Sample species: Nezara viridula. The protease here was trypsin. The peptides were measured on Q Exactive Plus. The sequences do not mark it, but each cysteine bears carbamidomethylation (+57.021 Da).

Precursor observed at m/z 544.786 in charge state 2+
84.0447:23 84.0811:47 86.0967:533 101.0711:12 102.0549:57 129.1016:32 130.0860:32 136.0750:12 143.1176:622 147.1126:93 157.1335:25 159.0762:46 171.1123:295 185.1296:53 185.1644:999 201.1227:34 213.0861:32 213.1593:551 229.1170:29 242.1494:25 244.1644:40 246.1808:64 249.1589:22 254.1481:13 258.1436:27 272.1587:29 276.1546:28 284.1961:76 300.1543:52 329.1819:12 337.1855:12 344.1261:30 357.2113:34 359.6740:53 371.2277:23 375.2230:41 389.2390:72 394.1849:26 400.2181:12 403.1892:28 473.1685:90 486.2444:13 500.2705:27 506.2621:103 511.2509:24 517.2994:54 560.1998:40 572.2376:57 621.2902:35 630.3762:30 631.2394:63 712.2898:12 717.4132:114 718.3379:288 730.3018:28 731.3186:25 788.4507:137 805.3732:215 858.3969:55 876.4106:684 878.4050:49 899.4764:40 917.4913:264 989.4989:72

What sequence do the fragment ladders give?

Precursor (2+) at m/z 544.786: neutral mass 1087.557 Da.

y ions in order from the C-terminus, measured from water plus a proton (19.018):
y1 147.1126: +128.0948 = K
y2 246.1808: +99.0682 = V
y3 375.2230: +129.0422 = E
y4 506.2621: +131.0391 = M
y5 621.2902: +115.0281 = D
y6 718.3379: +97.0477 = P
y7 805.3732: +87.0353 = S
y8 876.4106: +71.0374 = A
y9 989.4989: +113.0883 = L/I
Delta mass, final y ion to intact peptide (MH+): 99.07 = V

Here is the b series, read from the N-terminus and starting from a proton (1.007):
b2 213.1593: +212.1520 = possibly L/I + V (order not shown)
b3 284.1961: +71.0368 = A
b4 371.2277: +87.0316 = S

The matching peptide is VLASPDMEVK; 1087.558 Da is its calculated mass. The steps do not tell L from I, so the letters chosen there are not shown by the ladders.

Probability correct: 0.99
Explained peaks: 147.1126 = y1 | 246.1808 = y2 | 375.2230 = y3 | 506.2621 = y4 | 621.2902 = y5 | 718.3379 = y6 | 359.6740 = y6^2 | 805.3732 = y7 | 403.1892 = y7^2 | 876.4106 = y8 | 989.4989 = y9 | 213.1593 = b2 | 284.1961 = b3 | 371.2277 = b4 | 129.1016 = y1-H2O | 130.0860 = y1-NH3 | 357.2113 = y3-H2O | 394.1849 = y7-H2O^2 | 858.3969 = y8-H2O | 486.2444 = y9-H2O^2 | 185.1644 = a2 | 157.1335 = LA-CO internal | 159.0762 = AS internal | 185.1296 = LA internal | 201.1227 = EV-CO internal | 213.0861 = PD internal | 229.1170 = EV internal | 254.1481 = LAS-H2O internal | 272.1587 = LAS internal | 344.1261 = PDM internal | 473.1685 = PDME internal | 572.2376 = PDMEV internal | 84.0447 = immonium E-H2O | 84.0811 = immonium K-NH3 | 86.0967 = immonium L/I | 102.0549 = immonium E
Further peaks fit a co-eluting peptide: AVEASLQLEK, 2+, precursor 544.30. Ions: 171.1123 = b2 | 276.1546 = y2 | 300.1543 = b3 | 389.2390 = y3 | 517.2994 = y4 | 630.3762 = y5 | 717.4132 = y6 | 788.4507 = y7 | 917.4913 = y8